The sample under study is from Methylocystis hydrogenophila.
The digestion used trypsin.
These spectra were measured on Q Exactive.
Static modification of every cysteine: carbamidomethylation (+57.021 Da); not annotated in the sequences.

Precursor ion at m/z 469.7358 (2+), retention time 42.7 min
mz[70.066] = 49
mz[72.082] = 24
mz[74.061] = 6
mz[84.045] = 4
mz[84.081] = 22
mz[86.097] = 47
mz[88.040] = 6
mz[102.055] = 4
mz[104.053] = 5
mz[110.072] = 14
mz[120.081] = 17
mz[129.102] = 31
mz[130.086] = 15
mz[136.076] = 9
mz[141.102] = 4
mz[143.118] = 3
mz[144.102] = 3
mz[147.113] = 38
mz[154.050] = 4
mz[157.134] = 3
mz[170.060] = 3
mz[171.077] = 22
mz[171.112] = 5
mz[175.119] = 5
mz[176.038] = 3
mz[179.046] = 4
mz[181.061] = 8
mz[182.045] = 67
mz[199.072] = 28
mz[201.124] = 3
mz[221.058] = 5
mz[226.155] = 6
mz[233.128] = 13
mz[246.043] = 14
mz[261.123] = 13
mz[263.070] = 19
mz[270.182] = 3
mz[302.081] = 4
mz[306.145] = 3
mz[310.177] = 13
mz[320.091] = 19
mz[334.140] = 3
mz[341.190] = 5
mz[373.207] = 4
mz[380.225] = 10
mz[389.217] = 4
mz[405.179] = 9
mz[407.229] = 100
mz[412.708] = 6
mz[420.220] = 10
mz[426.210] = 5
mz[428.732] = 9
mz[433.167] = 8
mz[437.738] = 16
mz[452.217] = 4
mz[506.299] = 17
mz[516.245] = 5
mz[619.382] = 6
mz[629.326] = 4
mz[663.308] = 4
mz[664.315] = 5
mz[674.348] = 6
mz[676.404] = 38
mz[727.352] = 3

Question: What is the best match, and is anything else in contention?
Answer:
- DM[+15.9949]GLVPYK (confidence 99%)

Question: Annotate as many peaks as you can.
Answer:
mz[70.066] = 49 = immonium P
mz[72.082] = 24 = immonium V
mz[74.061] = 6 = none
mz[84.045] = 4 = none
mz[84.081] = 22 = immonium K-NH3
mz[86.097] = 47 = immonium L/I
mz[88.040] = 6 = a1
mz[102.055] = 4 = none
mz[104.053] = 5 = immonium M
mz[110.072] = 14 = none
mz[120.081] = 17 = none
mz[129.102] = 31 = y1-H2O
mz[130.086] = 15 = y1-NH3
mz[136.076] = 9 = immonium Y
mz[141.102] = 4 = none
mz[143.118] = 3 = int GL-CO
mz[144.102] = 3 = none
mz[147.113] = 38 = y1
mz[154.050] = 4 = none
mz[157.134] = 3 = none
mz[170.060] = 3 = none
mz[171.077] = 22 = none
mz[171.112] = 5 = int GL
mz[175.119] = 5 = none
mz[176.038] = 3 = none
mz[179.046] = 4 = none
mz[181.061] = 8 = none
mz[182.045] = 67 = none
mz[199.072] = 28 = b2-CH4SO
mz[201.124] = 3 = none
mz[221.058] = 5 = none
mz[226.155] = 6 = none
mz[233.128] = 13 = int PY-CO
mz[246.043] = 14 = none
mz[261.123] = 13 = int PY
mz[263.070] = 19 = b2
mz[270.182] = 3 = int GLV
mz[302.081] = 4 = b3-H2O
mz[306.145] = 3 = none
mz[310.177] = 13 = y2
mz[320.091] = 19 = b3
mz[334.140] = 3 = none
mz[341.190] = 5 = none
mz[373.207] = 4 = none
mz[380.225] = 10 = none
mz[389.217] = 4 = y3-H2O
mz[405.179] = 9 = none
mz[407.229] = 100 = y3
mz[412.708] = 6 = none
mz[420.220] = 10 = none
mz[426.210] = 5 = none
mz[428.732] = 9 = none
mz[433.167] = 8 = none
mz[437.738] = 16 = precursor-CH4SO++
mz[452.217] = 4 = none
mz[506.299] = 17 = y4
mz[516.245] = 5 = none
mz[619.382] = 6 = y5
mz[629.326] = 4 = none
mz[663.308] = 4 = none
mz[664.315] = 5 = none
mz[674.348] = 6 = none
mz[676.404] = 38 = y6
mz[727.352] = 3 = none

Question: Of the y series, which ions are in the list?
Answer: y1, y2, y3, y4, y5 and y6.

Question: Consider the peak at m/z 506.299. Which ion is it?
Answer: m/z 506.299 is identified as y4, representing the last 4 residues (VPYK), charge 1+.

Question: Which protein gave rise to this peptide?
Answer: Chaperone protein DnaK (dnaK, A0ABX6EHL0, Methylocystis rosea), residues 85 to 92.